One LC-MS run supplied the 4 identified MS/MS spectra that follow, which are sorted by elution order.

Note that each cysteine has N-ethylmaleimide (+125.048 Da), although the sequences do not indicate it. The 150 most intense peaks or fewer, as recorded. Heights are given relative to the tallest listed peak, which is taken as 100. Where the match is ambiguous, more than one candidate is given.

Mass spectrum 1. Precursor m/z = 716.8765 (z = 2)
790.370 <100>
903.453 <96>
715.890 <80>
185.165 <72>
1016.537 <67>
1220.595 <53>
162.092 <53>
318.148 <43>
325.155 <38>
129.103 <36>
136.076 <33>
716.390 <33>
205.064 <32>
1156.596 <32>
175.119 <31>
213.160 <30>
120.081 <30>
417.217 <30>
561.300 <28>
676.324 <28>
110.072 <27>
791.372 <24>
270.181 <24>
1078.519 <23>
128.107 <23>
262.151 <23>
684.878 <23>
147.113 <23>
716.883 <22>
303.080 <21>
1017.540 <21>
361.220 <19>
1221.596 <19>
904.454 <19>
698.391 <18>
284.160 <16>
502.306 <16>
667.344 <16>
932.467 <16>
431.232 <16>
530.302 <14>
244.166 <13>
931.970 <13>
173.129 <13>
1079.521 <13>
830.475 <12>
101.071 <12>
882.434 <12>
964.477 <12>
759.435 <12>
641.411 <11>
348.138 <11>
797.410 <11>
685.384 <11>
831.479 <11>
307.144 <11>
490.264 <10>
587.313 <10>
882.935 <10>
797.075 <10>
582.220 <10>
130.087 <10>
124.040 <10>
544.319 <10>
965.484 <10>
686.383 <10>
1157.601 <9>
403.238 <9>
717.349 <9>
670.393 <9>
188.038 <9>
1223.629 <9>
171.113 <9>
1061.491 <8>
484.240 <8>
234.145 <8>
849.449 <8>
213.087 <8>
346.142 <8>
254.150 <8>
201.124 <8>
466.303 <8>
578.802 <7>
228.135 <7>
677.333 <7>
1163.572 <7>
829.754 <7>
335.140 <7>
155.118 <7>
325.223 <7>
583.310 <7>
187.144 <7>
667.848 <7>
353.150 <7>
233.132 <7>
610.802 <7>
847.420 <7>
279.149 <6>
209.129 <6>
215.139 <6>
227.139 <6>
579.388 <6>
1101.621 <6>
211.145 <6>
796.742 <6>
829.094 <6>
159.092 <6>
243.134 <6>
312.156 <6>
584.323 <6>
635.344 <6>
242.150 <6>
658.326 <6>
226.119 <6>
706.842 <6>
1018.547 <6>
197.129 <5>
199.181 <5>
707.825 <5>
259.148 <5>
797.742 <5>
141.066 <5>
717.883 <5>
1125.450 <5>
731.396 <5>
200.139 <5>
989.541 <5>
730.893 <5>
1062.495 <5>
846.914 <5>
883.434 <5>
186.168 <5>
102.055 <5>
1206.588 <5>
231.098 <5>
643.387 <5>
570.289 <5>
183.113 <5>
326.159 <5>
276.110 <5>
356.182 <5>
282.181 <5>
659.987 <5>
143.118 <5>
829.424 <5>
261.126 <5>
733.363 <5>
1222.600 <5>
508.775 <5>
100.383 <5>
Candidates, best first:
  VLGM[Oxidation]LLNDAEVSR: 99%
PTMs: oxidation on M4
Error: -0.5 ppm
Bonds covered: 12 of 12
Protein: Alanine--tRNA ligase, mitochondrial (AlaRS-m, Q9VRJ1)
Residues whose order the peaks leave open: none
Fragment annotation:
  102.055 immonium E
  175.119 y(1)
  185.165 a(2)
  186.168 a(2) 13C
  213.160 b(2)
  262.151 y(2)
  270.181 b(3)
  318.148 internal-LGM[Oxidation]
  361.220 y(3)
  417.217 b(4)
  431.232 internal-LGM[Oxidation]L
  466.303 b(5)-64
  490.264 y(4)
  502.306 a(5)
  508.775 y(9)(2+)
  530.302 b(5)
  561.300 y(5)
  578.802 y(11)-64(2+)
  579.388 b(6)-64
  610.802 y(11)(2+)
  635.344 y(12)-64(2+)
  643.387 b(6)
  667.344 y(12)(2+)
  667.848 y(12)(2+) 13C
  676.324 y(6)
  677.333 y(6) 13C
  684.878 prec-64(2+)
  685.384 prec-64(2+) 13C
  790.370 y(7)
  791.372 y(7) 13C
  903.453 y(8)
  904.454 y(8) 13C
  1016.537 y(9)
  1017.540 y(9) 13C
  1018.547 y(9) 13C2
  1156.596 y(11)-64
  1157.601 y(11)-64 13C
  1163.572 y(10)
  1220.595 y(11)
  1221.596 y(11) 13C
  1222.600 y(11) 13C2

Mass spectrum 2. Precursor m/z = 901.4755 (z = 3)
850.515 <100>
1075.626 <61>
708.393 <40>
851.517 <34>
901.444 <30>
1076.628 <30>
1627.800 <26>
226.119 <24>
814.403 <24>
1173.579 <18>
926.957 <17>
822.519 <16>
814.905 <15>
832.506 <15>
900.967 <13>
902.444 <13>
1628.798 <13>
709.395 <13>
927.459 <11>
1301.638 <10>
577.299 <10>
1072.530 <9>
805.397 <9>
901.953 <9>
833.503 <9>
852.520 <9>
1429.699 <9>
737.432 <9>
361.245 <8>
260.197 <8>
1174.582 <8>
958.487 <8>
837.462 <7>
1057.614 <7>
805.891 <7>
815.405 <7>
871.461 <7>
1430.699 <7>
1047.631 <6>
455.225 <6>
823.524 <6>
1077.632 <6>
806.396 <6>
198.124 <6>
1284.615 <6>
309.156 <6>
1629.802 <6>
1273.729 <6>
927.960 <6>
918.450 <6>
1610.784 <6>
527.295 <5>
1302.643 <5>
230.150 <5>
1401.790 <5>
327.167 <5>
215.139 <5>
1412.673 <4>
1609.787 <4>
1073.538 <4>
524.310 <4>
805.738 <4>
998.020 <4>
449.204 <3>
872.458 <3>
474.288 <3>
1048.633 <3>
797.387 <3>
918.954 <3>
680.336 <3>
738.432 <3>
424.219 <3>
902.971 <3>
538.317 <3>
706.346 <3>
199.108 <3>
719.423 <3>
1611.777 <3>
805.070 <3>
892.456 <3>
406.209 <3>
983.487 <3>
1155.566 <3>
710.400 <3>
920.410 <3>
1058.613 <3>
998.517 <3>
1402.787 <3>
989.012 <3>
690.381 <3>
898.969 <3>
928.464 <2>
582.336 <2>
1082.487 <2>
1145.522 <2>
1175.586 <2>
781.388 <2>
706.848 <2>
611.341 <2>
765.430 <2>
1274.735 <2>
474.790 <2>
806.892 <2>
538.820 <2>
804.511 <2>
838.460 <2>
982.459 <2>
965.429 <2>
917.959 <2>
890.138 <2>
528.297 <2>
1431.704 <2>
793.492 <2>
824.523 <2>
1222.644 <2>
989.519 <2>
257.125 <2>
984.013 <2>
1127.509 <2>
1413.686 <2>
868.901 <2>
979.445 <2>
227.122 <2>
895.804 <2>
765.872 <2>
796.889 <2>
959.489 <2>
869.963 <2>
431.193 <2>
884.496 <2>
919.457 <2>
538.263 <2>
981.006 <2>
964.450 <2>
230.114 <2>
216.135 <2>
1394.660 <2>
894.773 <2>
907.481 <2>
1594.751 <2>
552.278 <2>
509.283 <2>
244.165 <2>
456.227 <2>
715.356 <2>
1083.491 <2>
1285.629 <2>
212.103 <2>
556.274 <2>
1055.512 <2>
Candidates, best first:
  EIQRPLIPQPTQQTNSYPSYTKI: 99%
PTMs: none
Error: -1.1 ppm
Bonds covered: 17 of 22
Protein: LP21121p (dmCG15098, Q4QQB9)
Residues whose order the peaks leave open: E1-R4, P5-L6, K22-I23
Fragment annotation:
  198.124 internal-PQ-28
  199.108 internal-PT
  212.103 internal-TQ-18
  215.139 a(2)
  226.119 internal-PQ
  227.122 internal-PQ 13C
  230.114 internal-TQ
  230.150 internal-TK
  257.125 internal-QQ
  260.197 y(2)
  309.156 internal-QPT-18
  327.167 internal-QPT
  361.245 y(3)
  424.219 internal-PQPT
  449.204 internal-PSYT
  455.225 internal-QPTQ
  456.227 internal-QPTQ 13C
  474.288 b(8)(2+)
  474.790 b(8)(2+) 13C
  509.283 b(4)-18
  524.310 y(4)
  527.295 b(4)
  528.297 b(4) 13C
  538.317 b(9)(2+)
  538.820 b(9)(2+) 13C
  552.278 internal-PQPTQ
  556.274 internal-PTQQT
  577.299 internal-PSYTK
  611.341 y(5)
  680.336 internal-PQPTQQ
  690.381 y(6)-18
  706.346 y(12)-18(2+)
  706.848 y(12)-18(2+) 13C
  708.393 y(6)
  709.395 y(6) 13C
  710.400 y(6) 13C2
  715.356 y(12)(2+)
  719.423 b(6)-18
  737.432 b(6)
  738.432 b(6) 13C
  765.430 b(13)(2+)
  765.872 y(13)(2+)
  805.397 y(14)-18(2+)
  814.403 y(14)(2+)
  814.905 y(14)(2+) 13C
  815.405 y(14)(2+) 13C2
  822.519 a(7)
  823.524 a(7) 13C
  824.523 a(7) 13C2
  832.506 b(7)-18
  833.503 b(7)-18 13C
  850.515 b(7)
  851.517 b(7) 13C
  852.520 b(7) 13C2
  871.461 y(7)
  872.458 y(7) 13C
  895.804 prec-17(3+)
  907.481 b(16)-18(2+)
  917.959 y(16)-18(2+)
  918.450 y(16)-17(2+)
  918.954 y(16)-17(2+) 13C
  919.457 y(16)-17(2+) 13C2
  926.957 y(16)(2+)
  927.459 y(16)(2+) 13C
  927.960 y(16)(2+) 13C2
  928.464 y(16)(2+) 13C3
  958.487 y(8)
  959.489 y(8) 13C
  989.012 b(17)-18(2+)
  989.519 b(17)-18(2+) 13C
  998.020 b(17)(2+)
  998.517 b(17)(2+) 13C
  1047.631 a(9)
  1048.633 a(9) 13C
  1055.512 y(9)-17
  1057.614 b(9)-18
  1058.613 b(9)-18 13C
  1072.530 y(9)
  1073.538 y(9) 13C
  1075.626 b(9)
  1076.628 b(9) 13C
  1077.632 b(9) 13C2
  1155.566 y(10)-18
  1173.579 y(10)
  1174.582 y(10) 13C
  1175.586 y(10) 13C2
  1273.729 b(11)
  1274.735 b(11) 13C
  1284.615 y(11)-17
  1285.629 y(11)-17 13C
  1301.638 y(11)
  1302.643 y(11) 13C
  1401.790 b(12)
  1402.787 b(12) 13C
  1412.673 y(12)-17
  1413.686 y(12)-17 13C
  1429.699 y(12)
  1430.699 y(12) 13C
  1431.704 y(12) 13C2
  1609.787 y(14)-18
  1610.784 y(14)-17
  1611.777 y(14)-17 13C
  1627.800 y(14)
  1628.798 y(14) 13C
  1629.802 y(14) 13C2

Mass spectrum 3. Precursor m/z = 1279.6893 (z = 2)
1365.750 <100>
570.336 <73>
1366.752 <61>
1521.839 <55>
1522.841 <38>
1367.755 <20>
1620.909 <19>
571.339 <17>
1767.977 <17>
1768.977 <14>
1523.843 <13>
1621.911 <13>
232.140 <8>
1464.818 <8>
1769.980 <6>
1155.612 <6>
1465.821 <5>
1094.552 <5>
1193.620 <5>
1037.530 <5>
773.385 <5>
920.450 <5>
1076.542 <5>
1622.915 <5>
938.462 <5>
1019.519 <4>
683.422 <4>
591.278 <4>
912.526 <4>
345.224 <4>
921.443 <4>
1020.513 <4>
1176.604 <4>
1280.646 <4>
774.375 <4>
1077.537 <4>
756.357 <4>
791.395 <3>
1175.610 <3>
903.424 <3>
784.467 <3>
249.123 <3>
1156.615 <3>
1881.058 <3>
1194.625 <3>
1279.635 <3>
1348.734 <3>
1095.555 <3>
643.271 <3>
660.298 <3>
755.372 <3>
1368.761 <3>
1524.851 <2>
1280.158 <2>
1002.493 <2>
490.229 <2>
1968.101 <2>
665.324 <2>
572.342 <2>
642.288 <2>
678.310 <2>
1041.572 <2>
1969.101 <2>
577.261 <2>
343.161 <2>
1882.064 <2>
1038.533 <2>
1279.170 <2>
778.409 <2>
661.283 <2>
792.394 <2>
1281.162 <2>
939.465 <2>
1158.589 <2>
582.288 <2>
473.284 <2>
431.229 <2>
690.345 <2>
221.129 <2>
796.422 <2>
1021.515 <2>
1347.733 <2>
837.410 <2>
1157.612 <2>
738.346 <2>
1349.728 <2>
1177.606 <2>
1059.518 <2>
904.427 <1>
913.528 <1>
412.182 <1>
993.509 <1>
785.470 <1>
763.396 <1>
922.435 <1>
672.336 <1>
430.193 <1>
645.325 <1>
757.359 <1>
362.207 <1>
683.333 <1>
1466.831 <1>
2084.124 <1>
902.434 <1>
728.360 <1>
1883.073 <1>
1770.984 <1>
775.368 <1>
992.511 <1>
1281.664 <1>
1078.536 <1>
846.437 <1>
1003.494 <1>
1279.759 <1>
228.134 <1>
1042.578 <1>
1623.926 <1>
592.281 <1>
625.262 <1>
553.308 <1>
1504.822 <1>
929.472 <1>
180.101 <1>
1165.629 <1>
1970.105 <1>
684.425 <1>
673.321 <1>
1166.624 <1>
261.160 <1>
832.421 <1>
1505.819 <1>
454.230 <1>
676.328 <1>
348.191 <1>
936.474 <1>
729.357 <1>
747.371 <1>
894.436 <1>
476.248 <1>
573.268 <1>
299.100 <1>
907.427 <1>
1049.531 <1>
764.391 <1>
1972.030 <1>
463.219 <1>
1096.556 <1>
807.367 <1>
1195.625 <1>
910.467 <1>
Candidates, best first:
  TFLNDSLFVGVPINEQTIPGAIGR: 99%
PTMs: none
Error: +3.9 ppm
Bonds covered: 19 of 23
Residues whose order the peaks leave open: T1-F2, P12-I13, G20-A21, G23-R24
Fragment annotation:
  221.129 a(2)
  228.134 internal-LN
  232.140 y(2)
  249.123 b(2)
  261.160 internal-FL
  343.161 internal-LND
  345.224 y(3)
  348.191 internal-SLF
  362.207 b(3)
  430.193 internal-LNDS
  454.230 internal-PINE
  463.219 internal-DSLF
  473.284 y(5)
  476.248 b(4)
  490.229 internal-FLND
  553.308 y(6)-17
  570.336 y(6)
  571.339 y(6) 13C
  572.342 y(6) 13C2
  573.268 b(5)-18
  582.288 internal-PINEQ
  591.278 b(5)
  592.281 b(5) 13C
  660.298 b(6)-18
  661.283 b(6)-17
  678.310 b(6)
  683.333 internal-PINEQT
  683.422 y(7)
  684.425 y(7) 13C
  763.396 a(7)
  773.385 b(7)-18
  774.375 b(7)-17
  784.467 y(8)
  785.470 y(8) 13C
  791.395 b(7)
  792.394 b(7) 13C
  910.467 a(8)
  912.526 y(9)
  913.528 y(9) 13C
  920.450 b(8)-18
  938.462 b(8)
  939.465 b(8) 13C
  1019.519 b(9)-18
  1037.530 b(9)
  1038.533 b(9) 13C
  1041.572 y(10)
  1042.578 y(10) 13C
  1076.542 b(10)-18
  1077.537 b(10)-18 13C
  1078.536 b(10)-18 13C2
  1094.552 b(10)
  1095.555 b(10) 13C
  1096.556 b(10) 13C2
  1155.612 y(11)
  1156.615 y(11) 13C
  1157.612 y(11) 13C2
  1165.629 a(11)
  1166.624 a(11) 13C
  1175.610 b(11)-18
  1176.604 b(11)-17
  1177.606 b(11)-17 13C
  1193.620 b(11)
  1194.625 b(11) 13C
  1195.625 b(11) 13C2
  1347.733 y(13)-18
  1348.734 y(13)-17
  1349.728 y(13)-17 13C
  1365.750 y(13)
  1366.752 y(13) 13C
  1367.755 y(13) 13C2
  1368.761 y(13) 13C3
  1464.818 y(14)
  1465.821 y(14) 13C
  1466.831 y(14) 13C2
  1504.822 y(15)-17
  1505.819 y(15)-17 13C
  1521.839 y(15)
  1522.841 y(15) 13C
  1523.843 y(15) 13C2
  1524.851 y(15) 13C3
  1620.909 y(16)
  1621.911 y(16) 13C
  1622.915 y(16) 13C2
  1623.926 y(16) 13C3
  1767.977 y(17)
  1768.977 y(17) 13C
  1769.980 y(17) 13C2
  1770.984 y(17) 13C3
  1881.058 y(18)
  1882.064 y(18) 13C
  1883.073 y(18) 13C2
  1968.101 y(19)
  1969.101 y(19) 13C
  1970.105 y(19) 13C2

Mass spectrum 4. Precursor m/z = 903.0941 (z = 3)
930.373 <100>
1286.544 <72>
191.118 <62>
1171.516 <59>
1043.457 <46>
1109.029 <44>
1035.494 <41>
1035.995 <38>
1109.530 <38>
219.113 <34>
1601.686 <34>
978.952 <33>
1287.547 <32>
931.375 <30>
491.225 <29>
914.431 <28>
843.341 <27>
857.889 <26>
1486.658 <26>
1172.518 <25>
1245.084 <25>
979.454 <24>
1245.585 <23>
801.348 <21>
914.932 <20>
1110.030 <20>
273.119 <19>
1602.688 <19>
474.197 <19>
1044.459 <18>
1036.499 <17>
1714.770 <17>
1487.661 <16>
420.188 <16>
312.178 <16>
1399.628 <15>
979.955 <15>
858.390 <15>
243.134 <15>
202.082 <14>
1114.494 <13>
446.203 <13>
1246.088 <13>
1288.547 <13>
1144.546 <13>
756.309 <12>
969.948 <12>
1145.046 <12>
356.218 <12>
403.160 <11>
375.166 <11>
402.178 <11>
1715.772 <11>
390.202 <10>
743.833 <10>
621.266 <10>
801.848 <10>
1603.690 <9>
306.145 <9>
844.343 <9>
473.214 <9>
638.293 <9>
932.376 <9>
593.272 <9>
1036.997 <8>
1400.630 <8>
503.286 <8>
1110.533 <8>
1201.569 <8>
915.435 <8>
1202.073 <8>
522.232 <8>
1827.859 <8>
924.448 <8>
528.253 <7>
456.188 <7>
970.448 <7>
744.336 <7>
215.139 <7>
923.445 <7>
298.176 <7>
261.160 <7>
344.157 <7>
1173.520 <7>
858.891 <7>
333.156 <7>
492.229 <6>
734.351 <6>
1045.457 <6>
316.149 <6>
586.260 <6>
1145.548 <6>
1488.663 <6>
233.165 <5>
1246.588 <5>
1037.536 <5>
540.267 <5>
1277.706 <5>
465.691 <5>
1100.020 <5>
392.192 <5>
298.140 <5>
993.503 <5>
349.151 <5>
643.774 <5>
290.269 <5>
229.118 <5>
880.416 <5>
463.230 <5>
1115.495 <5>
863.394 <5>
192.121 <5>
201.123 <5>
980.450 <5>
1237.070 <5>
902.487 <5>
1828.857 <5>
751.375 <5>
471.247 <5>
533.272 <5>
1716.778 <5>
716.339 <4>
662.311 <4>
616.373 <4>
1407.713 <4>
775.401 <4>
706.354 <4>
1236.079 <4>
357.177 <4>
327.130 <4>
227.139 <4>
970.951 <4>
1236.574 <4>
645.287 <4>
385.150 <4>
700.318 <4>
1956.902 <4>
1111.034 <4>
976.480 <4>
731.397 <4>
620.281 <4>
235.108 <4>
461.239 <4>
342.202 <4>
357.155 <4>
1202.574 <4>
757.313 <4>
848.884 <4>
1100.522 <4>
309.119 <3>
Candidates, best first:
  AFSNAFLELLDSIDGAISSCSEHR: 99%
PTMs: only the fixed ones
Error: +0.3 ppm
Bonds covered: 20 of 23
Residues whose order the peaks leave open: A1-F2, S21-E22, H23-R24
Fragment annotation:
  191.118 a(2)
  192.121 a(2) 13C
  201.123 internal-SI
  202.082 internal-SN
  215.139 internal-LE-28
  219.113 b(2)
  229.118 internal-LD
  233.165 internal-FL-28
  235.108 internal-FS
  243.134 internal-LE
  261.160 internal-FL
  273.119 internal-SNA
  298.140 internal-LDS-18
  306.145 b(3)
  312.178 y(2)
  316.149 internal-LDS
  333.156 internal-NAF
  342.202 internal-LLD
  349.151 internal-FSN
  356.218 internal-LEL
  357.177 internal-IDGA
  390.202 internal-FLE
  392.192 a(4)
  402.178 b(4)-18
  403.160 b(4)-17
  420.188 b(4)
  461.239 internal-AFLE
  463.230 a(5)
  465.691 y(7)(2+)
  471.247 internal-ELLD
  473.214 b(5)-18
  474.197 b(5)-17
  491.225 b(5)
  492.229 b(5) 13C
  503.286 internal-FLEL
  522.232 y(8)(2+)
  528.253 y(4)
  586.260 y(10)(2+)
  620.281 b(6)-18
  621.266 b(6)-17
  638.293 b(6)
  643.774 y(11)(2+)
  700.318 y(12)(2+)
  734.351 b(7)-17
  743.833 y(13)(2+)
  744.336 y(13)(2+) 13C
  751.375 b(7)
  756.309 y(5)
  757.313 y(5) 13C
  801.348 y(14)(2+)
  801.848 y(14)(2+) 13C
  843.341 y(6)
  844.343 y(6) 13C
  848.884 y(15)-18(2+)
  857.889 y(15)(2+)
  858.390 y(15)(2+) 13C
  858.891 y(15)(2+) 13C2
  863.394 b(8)-17
  880.416 b(8)
  914.431 y(16)(2+)
  914.932 y(16)(2+) 13C
  915.435 y(16)(2+) 13C2
  930.373 y(7)
  931.375 y(7) 13C
  932.376 y(7) 13C2
  969.948 y(17)-18(2+)
  970.448 y(17)-18(2+) 13C
  970.951 y(17)-18(2+) 13C2
  976.480 b(9)-17
  978.952 y(17)(2+)
  979.454 y(17)(2+) 13C
  979.955 y(17)(2+) 13C2
  980.450 y(17)(2+) 13C3
  993.503 b(9)
  1035.494 y(18)(2+)
  1035.995 y(18)(2+) 13C
  1036.499 y(18)(2+) 13C2
  1036.997 y(18)(2+) 13C3
  1043.457 y(8)
  1044.459 y(8) 13C
  1045.457 y(8) 13C2
  1100.020 y(19)-18(2+)
  1100.522 y(19)-18(2+) 13C
  1109.029 y(19)(2+)
  1109.530 y(19)(2+) 13C
  1110.030 y(19)(2+) 13C2
  1110.533 y(19)(2+) 13C3
  1114.494 y(9)
  1115.495 y(9) 13C
  1144.546 y(20)(2+)
  1145.046 y(20)(2+) 13C
  1145.548 y(20)(2+) 13C2
  1171.516 y(10)
  1172.518 y(10) 13C
  1173.520 y(10) 13C2
  1201.569 y(21)(2+)
  1202.073 y(21)(2+) 13C
  1202.574 y(21)(2+) 13C2
  1236.079 y(22)-18(2+)
  1236.574 y(22)-18(2+) 13C
  1237.070 y(22)-18(2+) 13C2
  1245.084 y(22)(2+)
  1245.585 y(22)(2+) 13C
  1246.088 y(22)(2+) 13C2
  1246.588 y(22)(2+) 13C3
  1286.544 y(11)
  1287.547 y(11) 13C
  1288.547 y(11) 13C2
  1399.628 y(12)
  1400.630 y(12) 13C
  1486.658 y(13)
  1487.661 y(13) 13C
  1488.663 y(13) 13C2
  1601.686 y(14)
  1602.688 y(14) 13C
  1603.690 y(14) 13C2
  1714.770 y(15)
  1715.772 y(15) 13C
  1716.778 y(15) 13C2
  1827.859 y(16)
  1828.857 y(16) 13C
  1956.902 y(17)

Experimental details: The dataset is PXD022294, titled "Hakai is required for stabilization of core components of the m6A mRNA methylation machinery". Sample origin: Drosophila melanogaster. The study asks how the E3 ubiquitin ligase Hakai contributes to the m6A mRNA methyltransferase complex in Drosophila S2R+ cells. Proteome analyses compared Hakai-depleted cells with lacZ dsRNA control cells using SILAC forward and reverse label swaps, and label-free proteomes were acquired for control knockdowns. Recorded for this sample: strain: S2R+; material: cells; genotype: control knockdown (lacZ dsRNA). Protease for the digest: trypsin. MS2 spectra: HCD, acquired on Q Exactive Plus.